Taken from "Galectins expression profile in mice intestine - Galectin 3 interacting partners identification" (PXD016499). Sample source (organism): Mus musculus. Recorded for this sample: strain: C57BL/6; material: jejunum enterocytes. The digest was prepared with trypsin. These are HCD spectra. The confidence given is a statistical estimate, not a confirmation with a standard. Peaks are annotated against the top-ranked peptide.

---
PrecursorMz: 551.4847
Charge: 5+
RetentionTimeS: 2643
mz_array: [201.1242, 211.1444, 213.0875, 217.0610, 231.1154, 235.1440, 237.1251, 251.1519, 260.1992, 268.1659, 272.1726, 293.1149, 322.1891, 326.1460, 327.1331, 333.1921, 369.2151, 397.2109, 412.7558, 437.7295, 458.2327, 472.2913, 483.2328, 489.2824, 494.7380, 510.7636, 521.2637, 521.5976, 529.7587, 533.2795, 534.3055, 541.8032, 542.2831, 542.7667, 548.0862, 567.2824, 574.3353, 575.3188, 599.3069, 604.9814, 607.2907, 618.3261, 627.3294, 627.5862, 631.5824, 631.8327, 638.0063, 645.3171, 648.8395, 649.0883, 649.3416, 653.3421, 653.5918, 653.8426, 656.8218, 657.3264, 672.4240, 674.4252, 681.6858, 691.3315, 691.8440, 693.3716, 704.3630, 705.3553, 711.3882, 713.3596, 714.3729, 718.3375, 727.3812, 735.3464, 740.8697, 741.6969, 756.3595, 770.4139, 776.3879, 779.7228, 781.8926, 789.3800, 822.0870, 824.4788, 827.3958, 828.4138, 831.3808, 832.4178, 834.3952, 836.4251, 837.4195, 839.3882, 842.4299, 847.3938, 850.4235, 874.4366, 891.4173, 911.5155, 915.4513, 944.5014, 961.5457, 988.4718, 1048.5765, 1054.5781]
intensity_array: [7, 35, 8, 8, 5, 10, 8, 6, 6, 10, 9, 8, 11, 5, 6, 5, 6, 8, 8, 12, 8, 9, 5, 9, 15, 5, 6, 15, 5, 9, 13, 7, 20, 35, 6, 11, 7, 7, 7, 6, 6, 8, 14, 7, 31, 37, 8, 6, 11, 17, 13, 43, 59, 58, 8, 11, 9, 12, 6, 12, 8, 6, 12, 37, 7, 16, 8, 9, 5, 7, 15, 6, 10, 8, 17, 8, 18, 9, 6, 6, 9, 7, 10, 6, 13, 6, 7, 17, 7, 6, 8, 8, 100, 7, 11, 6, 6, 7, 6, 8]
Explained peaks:
m/z 674.43: y6
m/z 599.31: y10 2+
m/z 656.82: y11 2+ +D
m/z 713.36: y12 2+ +L
m/z 781.89: y13 2+ +H
m/z 521.60: y13 3+
m/z 850.42: y14 2+ +H
m/z 567.28: y14 3+
m/z 604.98: y15 3+ +I
m/z 638.01: y16 3+ +V
m/z 681.69: y17 3+ +M
m/z 711.39: b6
m/z 842.43: b7 +M
m/z 1054.58: b9 +VI
m/z 789.38: b20 3+
m/z 704.36: y12-H2O 2+
m/z 213.09: b2-H2O
m/z 327.13: b3-H2O
m/z 483.23: b4-H2O
m/z 693.37: b6-H2O
m/z 548.09: precursor-NH3 5+
m/z 657.33: y11 2+ M+1
Match: (ac)-TSNRPLMVIHHLDEC(cam)PHSQALKK
How sure: 0.25
Measured neutral mass: 2752.387 Da